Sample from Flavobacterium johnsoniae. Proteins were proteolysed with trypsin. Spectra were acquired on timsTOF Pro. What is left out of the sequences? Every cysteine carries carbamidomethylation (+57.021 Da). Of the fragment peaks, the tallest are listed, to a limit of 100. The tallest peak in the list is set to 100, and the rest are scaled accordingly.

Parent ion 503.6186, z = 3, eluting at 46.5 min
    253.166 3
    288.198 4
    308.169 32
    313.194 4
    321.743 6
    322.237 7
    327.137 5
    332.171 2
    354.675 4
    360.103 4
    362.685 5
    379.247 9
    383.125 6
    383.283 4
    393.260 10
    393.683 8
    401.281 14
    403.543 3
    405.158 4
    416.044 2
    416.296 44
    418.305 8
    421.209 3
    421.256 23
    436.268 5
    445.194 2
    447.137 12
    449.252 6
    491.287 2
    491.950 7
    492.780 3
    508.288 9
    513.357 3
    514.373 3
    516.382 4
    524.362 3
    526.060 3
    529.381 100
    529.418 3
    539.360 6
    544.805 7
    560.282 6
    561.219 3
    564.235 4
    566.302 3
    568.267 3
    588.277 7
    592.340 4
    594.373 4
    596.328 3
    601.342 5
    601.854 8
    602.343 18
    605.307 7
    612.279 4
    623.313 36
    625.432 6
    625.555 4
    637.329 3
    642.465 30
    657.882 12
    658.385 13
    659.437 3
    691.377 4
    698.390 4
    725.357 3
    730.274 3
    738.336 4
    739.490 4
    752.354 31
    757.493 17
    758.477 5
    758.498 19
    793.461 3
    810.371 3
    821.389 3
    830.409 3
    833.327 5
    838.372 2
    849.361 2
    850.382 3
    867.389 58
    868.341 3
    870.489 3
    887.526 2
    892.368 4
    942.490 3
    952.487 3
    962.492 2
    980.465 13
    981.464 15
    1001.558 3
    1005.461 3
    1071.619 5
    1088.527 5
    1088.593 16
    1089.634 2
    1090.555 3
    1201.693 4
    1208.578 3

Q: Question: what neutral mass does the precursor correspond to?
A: Multiplying (m/z − 1.00728) by 3 gives a neutral mass of 1507.834 Da.

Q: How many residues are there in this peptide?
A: It contains 13 residues.

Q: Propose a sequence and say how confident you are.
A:
1. GHILSDEDLIIRK - 99%

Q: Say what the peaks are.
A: 529.381: y4+, 867.389: b8+, 416.296: y3+, 623.313: b6+, 308.169: b3+, 752.354: b7+, 642.465: y5+, 421.256: b4+, 757.493: y6+, 1088.593: y9+, 981.464: b9+ isotope, 980.465: b9+, 658.385: y11++ isotope, 447.137: int. SDED, 657.882: y11++, 393.260: a4+, 379.247: y6++, 508.288: b5+, 544.805: y9++, 605.307: b6-H2O+, 625.432: y5-NH3+, 601.342: y10++, 360.103: int. DED, 592.340: y10-H2O++, 1201.693: y10+, 739.490: y6-H2O+, 1001.558: y8+, 445.194: int. LSDE, 849.361: b8-H2O+

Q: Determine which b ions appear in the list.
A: b3, b4, b5, b6, b7, b8 and b9.

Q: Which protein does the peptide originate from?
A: Coproporphyrinogen-III oxidase (SAMN05444388_105287, A0A1M5PB90), residues 361 to 373.